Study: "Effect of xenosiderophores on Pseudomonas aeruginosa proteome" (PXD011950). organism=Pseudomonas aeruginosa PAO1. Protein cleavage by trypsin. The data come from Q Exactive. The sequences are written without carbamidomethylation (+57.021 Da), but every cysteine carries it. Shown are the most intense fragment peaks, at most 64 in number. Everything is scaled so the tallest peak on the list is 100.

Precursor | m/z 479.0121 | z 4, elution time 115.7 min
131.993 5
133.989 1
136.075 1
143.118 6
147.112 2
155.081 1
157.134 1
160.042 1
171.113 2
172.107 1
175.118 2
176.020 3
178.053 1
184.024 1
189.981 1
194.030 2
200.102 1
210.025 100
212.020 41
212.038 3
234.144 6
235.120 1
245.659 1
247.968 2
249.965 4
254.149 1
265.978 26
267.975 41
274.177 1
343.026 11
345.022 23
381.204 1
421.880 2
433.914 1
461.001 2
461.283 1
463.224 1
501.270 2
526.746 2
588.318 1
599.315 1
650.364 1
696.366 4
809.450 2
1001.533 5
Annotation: 147.11 [y1 +K]; 234.14 [y2 +S]; 599.32 [y5 +HLD]; 696.37 [y6 +P]; 809.45 [y7 +L]; 200.10 [b2 +QA]; 172.11 [a2]
Plausible peptides:
1. QAVAQAAVDHILPHLDSK	good, 90%
Modifications: none; Formula: C84H137N25O26; Calculated monoisotopic mass: 1912.0167 Da; Mass error: +1.4 ppm; Cleavages seen: 6 of 17; Taxon: Pseudomonas aeruginosa; Neutral mass: 1912.019 Da